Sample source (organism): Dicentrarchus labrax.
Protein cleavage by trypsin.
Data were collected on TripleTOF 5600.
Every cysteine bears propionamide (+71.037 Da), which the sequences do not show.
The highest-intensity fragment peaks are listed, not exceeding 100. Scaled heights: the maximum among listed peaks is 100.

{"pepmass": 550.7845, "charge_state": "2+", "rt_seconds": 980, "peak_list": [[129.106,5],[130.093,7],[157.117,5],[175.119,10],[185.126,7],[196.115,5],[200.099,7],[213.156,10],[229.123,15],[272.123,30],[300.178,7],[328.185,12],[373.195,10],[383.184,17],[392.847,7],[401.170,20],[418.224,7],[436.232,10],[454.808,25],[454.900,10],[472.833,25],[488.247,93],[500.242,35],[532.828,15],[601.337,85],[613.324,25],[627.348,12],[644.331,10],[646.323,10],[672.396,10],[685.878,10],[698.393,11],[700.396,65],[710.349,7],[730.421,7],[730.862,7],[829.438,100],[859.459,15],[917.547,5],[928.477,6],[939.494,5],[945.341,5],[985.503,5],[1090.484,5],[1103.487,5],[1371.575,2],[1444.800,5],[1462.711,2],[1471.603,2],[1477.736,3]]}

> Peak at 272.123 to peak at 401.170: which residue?
The spacing of 129.047 matches glutamate (E), whose residue mass is 129.043.

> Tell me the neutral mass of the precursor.
Using (m/z − 1.00728) × 2, the mass is 1099.554 Da.

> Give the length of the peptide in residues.
10 residues long.

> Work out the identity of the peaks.
175.119: y1, 272.123: b3, 328.185: internal-VEV, 401.170: b4, 488.247: y4, 500.242: b5, 601.337: y5, 613.324: b6, 700.396: y6, 829.438: y7

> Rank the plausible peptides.
DGVEVLPSER, high, 99%

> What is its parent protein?
Myosin-binding protein C, fast-type (mybpc2b, A0A8C4ESW7), residues 497 to 506 (shared; other genes: 1).

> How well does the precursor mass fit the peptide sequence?
Error +3.2 ppm vs. calculated m/z 550.7828.

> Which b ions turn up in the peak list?
b3, b4, b5 and b6.

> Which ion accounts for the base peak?
That peak, m/z 829.438, is y7: the last 7 residues (EVLPSER), charge 1+.